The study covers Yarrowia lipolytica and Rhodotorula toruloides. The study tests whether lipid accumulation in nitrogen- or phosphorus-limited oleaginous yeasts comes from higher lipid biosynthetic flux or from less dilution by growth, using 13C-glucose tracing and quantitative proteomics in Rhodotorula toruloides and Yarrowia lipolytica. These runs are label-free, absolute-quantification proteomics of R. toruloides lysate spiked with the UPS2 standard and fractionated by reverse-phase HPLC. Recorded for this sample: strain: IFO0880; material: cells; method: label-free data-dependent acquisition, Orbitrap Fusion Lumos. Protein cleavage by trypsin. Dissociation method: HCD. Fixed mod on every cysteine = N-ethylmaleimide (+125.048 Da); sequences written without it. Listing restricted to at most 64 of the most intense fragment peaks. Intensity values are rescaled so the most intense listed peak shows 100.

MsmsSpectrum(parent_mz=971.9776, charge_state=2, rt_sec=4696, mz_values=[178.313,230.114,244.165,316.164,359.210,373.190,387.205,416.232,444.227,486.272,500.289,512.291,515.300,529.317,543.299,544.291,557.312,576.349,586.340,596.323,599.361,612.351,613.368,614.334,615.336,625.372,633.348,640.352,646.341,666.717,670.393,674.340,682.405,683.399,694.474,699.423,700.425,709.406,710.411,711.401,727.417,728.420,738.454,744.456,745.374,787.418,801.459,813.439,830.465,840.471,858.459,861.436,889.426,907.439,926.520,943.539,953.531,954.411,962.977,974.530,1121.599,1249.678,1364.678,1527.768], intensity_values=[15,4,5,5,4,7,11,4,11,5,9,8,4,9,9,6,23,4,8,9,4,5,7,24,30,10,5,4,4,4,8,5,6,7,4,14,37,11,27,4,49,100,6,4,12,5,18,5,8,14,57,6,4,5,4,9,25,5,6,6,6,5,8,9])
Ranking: {"QTSVYDQFLSQGLDSVR": "fairly high, 90%"}
Modified residues: none
Precursor error: -1.3 ppm
Bond coverage: 8 of 16
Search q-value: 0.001
Stretches of unproven order: Q1-T2, S3-V4, S10-Q11, G12-R17
Annotated peaks: 230.114 b2, 646.341 y6, 674.340 y12-NH3²⁺, 861.436 y8, 962.977 precursor-H2O²⁺, 974.530 y9, 1121.599 y10, 1249.678 y11, 1364.678 y12, 1527.768 y13